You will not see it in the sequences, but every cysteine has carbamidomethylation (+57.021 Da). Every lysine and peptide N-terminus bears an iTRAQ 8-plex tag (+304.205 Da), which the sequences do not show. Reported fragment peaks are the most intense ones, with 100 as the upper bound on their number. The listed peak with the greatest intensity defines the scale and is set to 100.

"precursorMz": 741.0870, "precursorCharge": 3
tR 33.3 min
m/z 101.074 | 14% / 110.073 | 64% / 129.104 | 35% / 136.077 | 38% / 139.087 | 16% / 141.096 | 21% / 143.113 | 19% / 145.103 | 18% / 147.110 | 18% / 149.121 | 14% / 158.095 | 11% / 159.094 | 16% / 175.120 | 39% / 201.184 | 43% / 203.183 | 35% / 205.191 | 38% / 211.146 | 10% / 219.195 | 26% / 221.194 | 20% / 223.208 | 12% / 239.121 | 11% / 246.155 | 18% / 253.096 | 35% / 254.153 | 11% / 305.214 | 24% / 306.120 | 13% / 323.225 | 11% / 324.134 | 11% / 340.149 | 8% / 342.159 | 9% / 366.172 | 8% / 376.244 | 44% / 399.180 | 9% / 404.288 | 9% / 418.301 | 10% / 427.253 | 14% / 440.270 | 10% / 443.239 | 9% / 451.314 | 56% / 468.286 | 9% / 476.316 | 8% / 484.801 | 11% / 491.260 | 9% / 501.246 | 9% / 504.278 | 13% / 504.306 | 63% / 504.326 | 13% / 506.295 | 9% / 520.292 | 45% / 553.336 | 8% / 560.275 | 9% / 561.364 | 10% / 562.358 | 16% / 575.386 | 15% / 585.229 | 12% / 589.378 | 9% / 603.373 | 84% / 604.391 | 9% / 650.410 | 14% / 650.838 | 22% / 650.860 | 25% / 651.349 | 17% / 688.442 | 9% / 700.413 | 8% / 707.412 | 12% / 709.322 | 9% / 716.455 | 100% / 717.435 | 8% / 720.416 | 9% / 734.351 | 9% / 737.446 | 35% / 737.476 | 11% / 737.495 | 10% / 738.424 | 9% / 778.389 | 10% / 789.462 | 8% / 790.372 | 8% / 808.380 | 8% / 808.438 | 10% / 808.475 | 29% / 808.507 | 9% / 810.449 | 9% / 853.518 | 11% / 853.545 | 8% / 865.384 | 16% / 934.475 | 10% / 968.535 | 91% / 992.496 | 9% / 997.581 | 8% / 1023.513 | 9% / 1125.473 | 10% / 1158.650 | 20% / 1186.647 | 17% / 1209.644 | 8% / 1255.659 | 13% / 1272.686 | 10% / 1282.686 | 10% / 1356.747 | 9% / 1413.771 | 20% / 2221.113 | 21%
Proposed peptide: AQVIHDAFNLASAQK
Confidence: very strong, 99%
Runners-up: none found
Elemental formula: C85[13C]14H161N27[15N]2O28
Calculated monoisotopic mass: 2220.2476 Da
Error: -3.8 ppm
Bonds covered: 13 of 14
Species: Felis catus
Explained peaks: 716.455: b4, 968.535: b6, 603.373: b3, 110.073: imm(H), 504.306: b2, 451.314: y1, 520.292: b7^2, 376.244: b1, 737.446: y4, 808.475: y5, 650.860: b9^2, 305.214: cleaved tag, 1158.650: a8, 1413.771: b10, 1186.647: b8, 562.358: y2-NH3, 575.386: a3, 650.410: y3, 853.518: b5, 561.364: y2-H2O, 1282.686: b9-H2O, 720.416: y4-NH3, 476.316: a2, 366.172: int IHD

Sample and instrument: The specimen is from Felis catus. Experimental condition: time: 7 days post-infection. Cleavage enzyme: trypsin. Note that the instrument was TripleTOF 5600.